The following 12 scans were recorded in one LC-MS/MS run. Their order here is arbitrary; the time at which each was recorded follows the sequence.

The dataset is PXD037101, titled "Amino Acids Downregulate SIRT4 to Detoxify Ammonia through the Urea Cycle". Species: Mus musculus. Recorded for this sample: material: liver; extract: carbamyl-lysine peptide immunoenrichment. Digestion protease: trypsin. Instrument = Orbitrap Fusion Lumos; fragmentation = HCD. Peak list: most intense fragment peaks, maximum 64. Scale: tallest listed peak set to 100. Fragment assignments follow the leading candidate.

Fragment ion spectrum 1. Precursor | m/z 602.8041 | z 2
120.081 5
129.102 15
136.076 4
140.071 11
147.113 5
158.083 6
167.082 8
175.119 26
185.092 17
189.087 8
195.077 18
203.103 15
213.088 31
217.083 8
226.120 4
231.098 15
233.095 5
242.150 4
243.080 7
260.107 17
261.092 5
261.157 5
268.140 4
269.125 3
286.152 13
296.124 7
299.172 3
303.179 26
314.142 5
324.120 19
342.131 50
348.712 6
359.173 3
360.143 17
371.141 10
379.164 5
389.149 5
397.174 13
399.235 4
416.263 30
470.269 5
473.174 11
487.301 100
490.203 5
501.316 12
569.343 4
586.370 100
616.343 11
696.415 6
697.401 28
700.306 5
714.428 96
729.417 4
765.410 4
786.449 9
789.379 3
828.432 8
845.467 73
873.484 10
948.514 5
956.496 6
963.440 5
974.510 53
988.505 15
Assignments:
- 175.12: y_1
- 203.10: a_2
- 213.09: b_2-H2O
- 231.10: b_2
- 233.10: internal EM-CO
- 242.15: internal IQ
- 243.08: internal EM-H2O
- 260.11: internal MQ
- 261.09: internal EM
- 286.15: y_2-NH3
- 299.17: internal QVA
- 303.18: y_2
- 342.13: b_3-H2O
- 359.17: internal MQV
- 360.14: b_3
- 371.14: internal EMQ-H2O
- 389.15: internal EMQ
- 399.24: y_3-NH3
- 416.26: y_3
- 470.27: y_4-NH3
- 473.17: b_4-H2O
- 487.30: y_4
- 569.34: y_5-NH3
- 586.37: y_5
- 697.40: y_6-NH3
- 700.31: b_6-H2O
- 714.43: y_6
- 845.47: y_7
- 956.50: y_8-H2O
- 974.51: y_8
Best candidate: ETEMQVAIQR
Confidence in the match: near certain, 99%
RT: 28.9 min

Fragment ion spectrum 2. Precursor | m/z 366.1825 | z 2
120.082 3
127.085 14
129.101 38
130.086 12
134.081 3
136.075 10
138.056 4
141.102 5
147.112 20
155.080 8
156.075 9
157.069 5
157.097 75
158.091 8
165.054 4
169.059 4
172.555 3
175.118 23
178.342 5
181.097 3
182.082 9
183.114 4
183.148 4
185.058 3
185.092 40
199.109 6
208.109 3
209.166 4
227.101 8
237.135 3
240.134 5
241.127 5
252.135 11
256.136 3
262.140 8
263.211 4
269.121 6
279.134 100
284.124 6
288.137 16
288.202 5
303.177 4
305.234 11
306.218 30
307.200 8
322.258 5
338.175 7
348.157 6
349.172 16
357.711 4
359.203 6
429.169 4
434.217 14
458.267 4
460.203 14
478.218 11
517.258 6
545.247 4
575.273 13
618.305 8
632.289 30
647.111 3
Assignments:
- 127.09: internal GP-CO
- 129.10: a_2
- 130.09: y_1-NH3
- 147.11: y_1
- 155.08: internal GP
- 157.10: b_2
- 199.11: internal PE-CO
- 227.10: internal PE
- 262.14: y_2
- 279.13: y_5-H2O 2+
- 284.12: internal GPE
- 288.14: y_5 2+
- 349.17: y_3
- 460.20: y_4-H2O
- 478.22: y_4
- 575.27: y_5
- 632.29: y_6
Best candidate: VGPESDK
Confidence in the match: near certain, 99%
RT: 8.8 min

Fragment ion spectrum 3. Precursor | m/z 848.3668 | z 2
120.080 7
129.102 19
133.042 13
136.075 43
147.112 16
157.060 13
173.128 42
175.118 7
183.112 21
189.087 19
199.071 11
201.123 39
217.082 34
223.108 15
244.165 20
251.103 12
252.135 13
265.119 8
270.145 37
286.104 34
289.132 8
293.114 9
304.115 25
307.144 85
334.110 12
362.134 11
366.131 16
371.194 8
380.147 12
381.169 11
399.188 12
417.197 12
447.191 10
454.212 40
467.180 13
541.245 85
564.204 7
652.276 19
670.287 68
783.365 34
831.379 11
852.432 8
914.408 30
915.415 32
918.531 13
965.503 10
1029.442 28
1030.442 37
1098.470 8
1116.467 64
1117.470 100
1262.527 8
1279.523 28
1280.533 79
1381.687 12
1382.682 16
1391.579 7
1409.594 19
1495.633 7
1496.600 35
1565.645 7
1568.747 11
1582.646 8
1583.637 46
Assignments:
- 120.08: immonium F
- 129.10: y_1-H2O
- 133.04: immonium C(cam)
- 136.08: immonium Y
- 147.11: y_1
- 173.13: a_2
- 183.11: b_2-H2O
- 189.09: internal SE-CO
- 199.07: internal SE-H2O
- 201.12: b_2
- 217.08: internal SE
- 223.11: internal YS-CO
- 251.10: internal YS
- 265.12: internal EY-CO
- 270.15: b_3-H2O
- 286.10: internal SSE-H2O
- 289.13: y_2-H2O
- 293.11: internal EY
- 304.12: internal SSE
- 307.14: y_2
- 334.11: internal SDM
- 362.13: internal SEY-H2O
- 366.13: internal YSD
- 380.15: internal SEY
- 399.19: b_4-H2O
- 417.20: b_4
- 447.19: internal SDMI
- 454.21: y_3
- 467.18: internal SSEY
- 541.25: y_4
- 652.28: y_5-H2O
- 670.29: y_5
- 783.37: y_6
- 914.41: y_7
- 915.42: y_7 iso1
- 1029.44: y_8
- 1098.47: y_9-H2O
- 1116.47: y_9
- 1262.53: y_10-NH3
- 1279.52: y_10
- 1495.63: y_12
- 1582.65: y_13
Best candidate: ISSEYSDMIESFC[Carbamidomethyl]K
Confidence in the match: near certain, 99%
RT: 44.8 min

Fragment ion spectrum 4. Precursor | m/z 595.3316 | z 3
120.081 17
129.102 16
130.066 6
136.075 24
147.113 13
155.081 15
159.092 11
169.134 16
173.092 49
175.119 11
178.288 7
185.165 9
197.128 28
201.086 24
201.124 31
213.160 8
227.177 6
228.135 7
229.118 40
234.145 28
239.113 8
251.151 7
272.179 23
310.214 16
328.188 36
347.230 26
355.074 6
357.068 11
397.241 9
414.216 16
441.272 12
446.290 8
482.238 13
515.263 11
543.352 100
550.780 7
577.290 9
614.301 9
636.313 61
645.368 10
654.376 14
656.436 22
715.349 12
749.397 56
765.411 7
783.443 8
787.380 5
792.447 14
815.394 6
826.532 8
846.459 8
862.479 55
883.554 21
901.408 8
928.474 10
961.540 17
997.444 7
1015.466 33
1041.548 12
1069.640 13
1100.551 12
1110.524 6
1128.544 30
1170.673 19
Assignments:
- 129.10: y_1-H2O
- 136.08: immonium Y
- 147.11: y_1
- 159.09: immonium W
- 169.13: internal PV-CO
- 173.09: a_2
- 185.17: internal VI-CO
- 197.13: internal PV
- 201.09: b_2
- 201.12: internal IS
- 213.16: internal VI
- 227.18: internal LL
- 228.14: internal GGL
- 234.15: y_2
- 239.11: internal HT
- 251.15: internal LH
- 272.18: y_5 2+
- 310.21: internal LPV
- 347.23: y_3
- 397.24: internal PVIS
- 446.29: y_4
- 515.26: internal YLHT
- 543.35: y_5
- 614.30: b_5
- 645.37: y_12-H2O 2+
- 654.38: y_12 2+
- 656.44: y_6
- 715.35: b_6
- 783.44: y_14-H2O 2+
- 792.45: y_14 2+
- 826.53: y_8
- 883.55: y_9
- 901.41: b_7
- 997.44: b_9-H2O
- 1015.47: b_9
- 1069.64: y_10
- 1100.55: a_10
- 1110.52: b_10-H2O
- 1128.54: b_10
- 1170.67: y_11
Best candidate: AEYLHTWGGLLPVISK
Confidence in the match: near certain, 99%
RT: 49.3 min

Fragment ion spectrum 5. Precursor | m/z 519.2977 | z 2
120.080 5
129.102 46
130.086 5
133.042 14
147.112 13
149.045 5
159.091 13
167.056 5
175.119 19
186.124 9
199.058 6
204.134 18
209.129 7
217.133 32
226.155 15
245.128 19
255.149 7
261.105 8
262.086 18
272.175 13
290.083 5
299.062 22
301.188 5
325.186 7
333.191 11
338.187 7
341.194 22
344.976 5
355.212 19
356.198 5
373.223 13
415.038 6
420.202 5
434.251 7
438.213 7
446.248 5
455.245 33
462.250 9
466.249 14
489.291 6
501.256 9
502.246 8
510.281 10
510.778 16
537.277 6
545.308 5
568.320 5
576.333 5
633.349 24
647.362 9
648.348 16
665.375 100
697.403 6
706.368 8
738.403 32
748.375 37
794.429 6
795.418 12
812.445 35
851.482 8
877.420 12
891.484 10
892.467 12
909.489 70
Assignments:
- 120.08: immonium F
- 129.10: y_1-H2O
- 130.09: y_1-NH3
- 147.11: y_1
- 186.12: y_2-H2O
- 204.13: y_2
- 209.13: b_2-NH3
- 217.13: internal PF-CO
- 226.16: b_2
- 245.13: internal PF
- 325.19: internal PIN
- 333.19: y_6 2+
- 341.19: y_3
- 355.21: b_3-H2O
- 356.20: b_3-NH3
- 373.22: b_3
- 438.21: y_4-NH3
- 446.25: b_8 2+
- 455.25: y_8 2+
- 510.78: precursor-NH3 2+
- 568.32: y_5
- 648.35: y_6-NH3
- 665.38: y_6
- 697.40: b_6
- 706.37: internal PFPINH
- 795.42: y_7-NH3
- 812.45: y_7
- 891.48: b_8
- 892.47: y_8-NH3
- 909.49: y_8
Best candidate: KPFPINHGK
Confidence in the match: near certain, 99%
RT: 14.9 min

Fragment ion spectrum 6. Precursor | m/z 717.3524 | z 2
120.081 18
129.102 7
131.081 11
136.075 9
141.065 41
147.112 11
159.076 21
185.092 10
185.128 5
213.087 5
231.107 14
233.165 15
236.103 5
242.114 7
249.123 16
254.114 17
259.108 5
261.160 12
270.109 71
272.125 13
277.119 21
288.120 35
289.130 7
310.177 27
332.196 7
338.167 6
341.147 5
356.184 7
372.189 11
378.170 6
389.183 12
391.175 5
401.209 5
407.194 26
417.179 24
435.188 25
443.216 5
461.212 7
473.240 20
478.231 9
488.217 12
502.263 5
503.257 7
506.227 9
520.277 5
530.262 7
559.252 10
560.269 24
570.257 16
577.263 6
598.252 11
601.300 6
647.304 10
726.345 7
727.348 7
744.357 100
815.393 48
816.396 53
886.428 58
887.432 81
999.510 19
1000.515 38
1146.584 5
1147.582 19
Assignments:
- 120.08: immonium F
- 129.10: y_1-H2O
- 131.08: a_2
- 136.08: immonium Y
- 141.07: b_2-H2O
- 147.11: y_1
- 159.08: b_2
- 185.09: internal PS
- 185.13: internal LA
- 233.17: internal FL-CO
- 249.12: internal EF-CO
- 254.11: internal PSS-H2O
- 259.11: internal EF-H2O
- 261.16: internal FL
- 270.11: b_3-H2O
- 272.13: internal PSS
- 277.12: internal EF
- 288.12: b_3
- 310.18: y_2
- 332.20: internal FLA
- 407.19: a_4
- 417.18: b_4-H2O
- 435.19: b_4
- 473.24: y_3
- 530.26: b_5-H2O
- 560.27: y_4
- 598.25: internal PSSYY
- 601.30: b_6-H2O
- 647.30: y_5
- 726.35: y_6-H2O
- 744.36: y_6
- 815.39: y_7
- 886.43: y_8
- 999.51: y_9
- 1146.58: y_10
Best candidate: GTEFLAAPSSYYK
Confidence in the match: near certain, 99%
RT: 38.3 min

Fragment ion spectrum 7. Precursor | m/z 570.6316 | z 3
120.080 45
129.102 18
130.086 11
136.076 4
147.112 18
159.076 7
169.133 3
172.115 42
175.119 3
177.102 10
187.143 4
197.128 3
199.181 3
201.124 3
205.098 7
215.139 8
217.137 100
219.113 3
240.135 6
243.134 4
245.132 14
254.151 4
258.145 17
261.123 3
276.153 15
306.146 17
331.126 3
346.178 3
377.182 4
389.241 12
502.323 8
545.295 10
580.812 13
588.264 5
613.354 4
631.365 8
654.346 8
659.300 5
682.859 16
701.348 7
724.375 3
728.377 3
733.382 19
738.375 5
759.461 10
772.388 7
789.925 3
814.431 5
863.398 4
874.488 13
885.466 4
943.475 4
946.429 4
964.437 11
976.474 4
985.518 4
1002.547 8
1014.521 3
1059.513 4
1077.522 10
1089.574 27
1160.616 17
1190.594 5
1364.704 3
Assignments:
- 120.08: immonium F
- 129.10: y_1-H2O
- 130.09: y_1-NH3
- 147.11: y_1
- 159.08: internal TG
- 177.10: internal GF-CO
- 187.14: internal LT-CO
- 197.13: internal LT-H2O
- 205.10: internal GF
- 215.14: internal LT
- 217.14: a_2
- 219.11: internal FA
- 243.13: internal EI
- 245.13: b_2
- 258.15: y_2-H2O
- 276.15: y_2
- 306.15: internal TGF
- 331.13: internal SQD
- 346.18: b_3
- 377.18: internal TGFA
- 389.24: y_3
- 502.32: y_4
- 545.30: y_9 2+
- 580.81: y_10 2+
- 613.35: y_5-H2O
- 631.37: y_5
- 654.35: y_11 2+
- 682.86: y_12 2+
- 724.38: y_13-H2O 2+
- 733.38: y_13 2+
- 759.46: y_6
- 789.93: y_14 2+
- 874.49: y_7
- 985.52: y_8-NH3
- 1002.55: y_8
- 1089.57: y_9
- 1160.62: y_10
- 1364.70: y_12
Best candidate: MLTGFASQDKEILEK
Confidence in the match: near certain, 99%
RT: 35.6 min

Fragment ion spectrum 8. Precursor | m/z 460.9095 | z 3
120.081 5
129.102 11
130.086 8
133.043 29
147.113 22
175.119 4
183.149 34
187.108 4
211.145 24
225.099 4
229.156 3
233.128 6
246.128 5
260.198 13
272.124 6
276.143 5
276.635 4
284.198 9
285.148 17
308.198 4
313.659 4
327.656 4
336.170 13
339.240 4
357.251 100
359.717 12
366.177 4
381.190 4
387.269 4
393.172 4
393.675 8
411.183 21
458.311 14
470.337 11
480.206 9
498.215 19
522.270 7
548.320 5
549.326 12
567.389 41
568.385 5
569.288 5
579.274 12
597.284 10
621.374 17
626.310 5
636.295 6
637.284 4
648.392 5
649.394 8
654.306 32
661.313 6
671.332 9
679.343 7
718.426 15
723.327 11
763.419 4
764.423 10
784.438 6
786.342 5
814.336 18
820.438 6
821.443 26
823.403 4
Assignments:
- 129.10: y_1-H2O
- 130.09: y_1-NH3
- 133.04: a_1
- 147.11: y_1
- 183.15: internal PL-CO
- 187.11: internal SV
- 211.15: internal PL
- 225.10: internal HS
- 246.13: a_2
- 260.20: y_2
- 284.20: y_5 2+
- 308.20: internal PLP
- 327.66: b_6 2+
- 339.24: y_3-H2O
- 357.25: y_3
- 381.19: internal HSVG
- 393.17: b_3-H2O
- 411.18: b_3
- 470.34: y_4
- 480.21: b_4-H2O
- 498.22: b_4
- 567.39: y_5
- 569.29: a_5
- 579.27: b_5-H2O
- 597.28: b_5
- 626.31: a_6
- 636.30: b_6-H2O
- 654.31: b_6
- 784.44: y_7
- 786.34: a_7
- 814.34: b_7
Best candidate: C[Carbamidomethyl]LHSVGC[Carbamidomethyl]PLPLK
Confidence in the match: near certain, 99%
RT: 30.5 min

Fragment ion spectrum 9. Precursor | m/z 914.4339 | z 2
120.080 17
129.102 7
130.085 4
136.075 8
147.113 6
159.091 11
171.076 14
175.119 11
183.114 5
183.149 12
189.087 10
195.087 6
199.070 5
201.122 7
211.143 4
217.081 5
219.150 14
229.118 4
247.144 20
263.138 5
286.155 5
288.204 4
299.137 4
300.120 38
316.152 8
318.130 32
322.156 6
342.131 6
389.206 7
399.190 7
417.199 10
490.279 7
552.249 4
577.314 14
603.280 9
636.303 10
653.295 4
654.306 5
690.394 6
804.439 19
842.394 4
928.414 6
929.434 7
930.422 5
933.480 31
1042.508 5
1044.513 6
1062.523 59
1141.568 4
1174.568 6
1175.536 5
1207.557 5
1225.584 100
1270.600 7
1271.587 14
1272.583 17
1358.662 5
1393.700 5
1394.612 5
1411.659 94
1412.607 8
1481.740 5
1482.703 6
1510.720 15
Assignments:
- 136.08: immonium Y
- 159.09: immonium W
- 171.08: b_2-H2O
- 175.12: y_1
- 183.11: internal LS-H2O
- 189.09: b_2
- 199.07: internal SE-H2O
- 201.12: internal LS
- 217.08: internal SE
- 229.12: internal EV
- 286.16: internal VW
- 288.20: y_2
- 300.12: b_3-H2O
- 316.15: internal SEV
- 318.13: b_3
- 399.19: b_4-H2O
- 417.20: b_4
- 490.28: y_4
- 577.31: y_5
- 603.28: b_5
- 690.39: y_6
- 804.44: y_7
- 933.48: y_8
- 1044.51: y_9-H2O
- 1062.52: y_9
- 1225.58: y_10
- 1411.66: y_11
- 1510.72: y_12
Best candidate: TSEVWYEENLSAMLR
Confidence in the match: near certain, 99%
RT: 51.9 min

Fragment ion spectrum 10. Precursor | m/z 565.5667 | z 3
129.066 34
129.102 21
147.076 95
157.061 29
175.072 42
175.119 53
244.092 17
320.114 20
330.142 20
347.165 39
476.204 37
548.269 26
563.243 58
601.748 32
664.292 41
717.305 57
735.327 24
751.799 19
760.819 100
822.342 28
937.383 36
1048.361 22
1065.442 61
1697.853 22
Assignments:
- 147.08: a_2
- 157.06: b_2-H2O
- 175.07: b_2
- 175.12: y_1
- 244.09: b_3-H2O
- 330.14: y_3-NH3
- 347.17: y_3
- 476.20: y_4
- 563.24: y_5
- 601.75: y_11 2+
- 664.29: y_6
- 717.31: y_14 2+
- 735.33: y_7
- 751.80: b_16-H2O 2+
- 760.82: y_15 2+
- 937.38: y_9
- 1065.44: y_10
Best candidate: SSSSGSHQDSATSEGDR
Confidence in the match: near certain, 99%
RT: 11.2 min

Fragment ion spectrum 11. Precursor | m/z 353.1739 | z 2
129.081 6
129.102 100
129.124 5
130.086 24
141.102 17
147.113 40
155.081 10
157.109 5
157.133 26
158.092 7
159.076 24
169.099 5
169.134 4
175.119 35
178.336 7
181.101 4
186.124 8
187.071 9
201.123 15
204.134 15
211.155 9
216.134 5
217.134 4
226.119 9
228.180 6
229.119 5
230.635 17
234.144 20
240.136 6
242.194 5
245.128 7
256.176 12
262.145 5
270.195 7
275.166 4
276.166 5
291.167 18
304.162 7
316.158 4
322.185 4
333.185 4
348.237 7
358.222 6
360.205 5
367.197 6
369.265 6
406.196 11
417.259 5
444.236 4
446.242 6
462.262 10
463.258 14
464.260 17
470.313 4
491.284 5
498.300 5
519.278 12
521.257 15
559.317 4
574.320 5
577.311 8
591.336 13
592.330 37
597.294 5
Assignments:
- 129.10: y_1-H2O
- 130.09: y_1-NH3
- 147.11: y_1
- 159.08: a_2
- 186.12: y_2-H2O
- 187.07: b_2
- 204.13: y_2
- 291.17: y_3
- 406.20: y_4
- 519.28: y_5
Best candidate: DALDSGK
Confidence in the match: near certain, 98%
RT: 8.7 min

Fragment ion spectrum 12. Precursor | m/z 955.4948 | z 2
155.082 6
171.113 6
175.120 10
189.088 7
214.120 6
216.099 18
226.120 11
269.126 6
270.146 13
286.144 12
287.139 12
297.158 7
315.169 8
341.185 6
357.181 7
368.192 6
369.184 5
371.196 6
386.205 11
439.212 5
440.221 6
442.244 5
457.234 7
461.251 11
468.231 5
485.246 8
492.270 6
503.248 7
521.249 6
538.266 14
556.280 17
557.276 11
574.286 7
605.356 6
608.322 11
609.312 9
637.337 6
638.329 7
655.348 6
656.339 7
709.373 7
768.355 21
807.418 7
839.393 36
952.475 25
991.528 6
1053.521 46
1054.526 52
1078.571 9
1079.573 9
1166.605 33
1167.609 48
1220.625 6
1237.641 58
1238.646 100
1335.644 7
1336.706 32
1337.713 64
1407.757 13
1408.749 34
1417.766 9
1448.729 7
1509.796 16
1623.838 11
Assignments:
- 175.12: y_1
- 189.09: b_2
- 269.13: internal NTA-H2O
- 270.15: b_3-H2O
- 287.14: internal NTA
- 297.16: internal TVN-H2O
- 315.17: internal TVN
- 386.21: internal VNTA
- 461.25: y_4
- 503.25: b_5
- 556.28: b_6-H2O
- 574.29: b_6
- 608.32: y_5
- 655.35: b_7-H2O
- 768.36: y_6
- 839.39: y_7
- 952.48: y_8
- 1053.52: y_9
- 1054.53: y_9 iso1
- 1166.61: y_10
- 1220.63: y_11-NH3
- 1237.64: y_11
- 1336.71: y_12
- 1407.76: y_13
Best candidate: STVNTAVALTLAC[Carbamidomethyl]FGTQR
Confidence in the match: near certain, 99%
RT: 51.5 min